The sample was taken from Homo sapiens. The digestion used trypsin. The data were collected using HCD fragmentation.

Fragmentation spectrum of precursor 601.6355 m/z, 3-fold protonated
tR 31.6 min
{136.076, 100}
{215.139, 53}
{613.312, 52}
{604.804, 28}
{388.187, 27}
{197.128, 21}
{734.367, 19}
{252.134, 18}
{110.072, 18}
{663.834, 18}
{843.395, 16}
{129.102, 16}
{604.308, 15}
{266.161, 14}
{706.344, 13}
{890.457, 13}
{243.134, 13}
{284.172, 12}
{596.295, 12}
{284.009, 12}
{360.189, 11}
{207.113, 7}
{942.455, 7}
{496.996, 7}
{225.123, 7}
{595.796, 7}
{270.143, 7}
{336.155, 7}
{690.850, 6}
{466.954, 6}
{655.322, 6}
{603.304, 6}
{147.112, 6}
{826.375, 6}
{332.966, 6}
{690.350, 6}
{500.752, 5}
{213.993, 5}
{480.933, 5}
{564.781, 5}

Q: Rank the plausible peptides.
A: ELYATPATLHNGNHHK - 99%

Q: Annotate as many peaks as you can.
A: 136.076 = immonium Y, 215.139 = a2, 613.312 = y11^2, 604.804 = y11-NH3^2, 388.187 = b3-H2O, 252.134 = int ATP-H2O, 110.072 = immonium H, 663.834 = y12^2, 843.395 = y7, 129.102 = y1-H2O, 604.308 = y11-H2O^2, 266.161 = y2-H2O, 706.344 = y6, 243.134 = b2, 284.172 = y2, 225.123 = b2-H2O, 270.143 = int ATP, 336.155 = int YAT, 690.850 = y13-H2O^2 13C, 655.322 = y12-NH3^2, 147.112 = y1, 826.375 = y7-NH3, 690.350 = y13-H2O^2, 564.781 = y10^2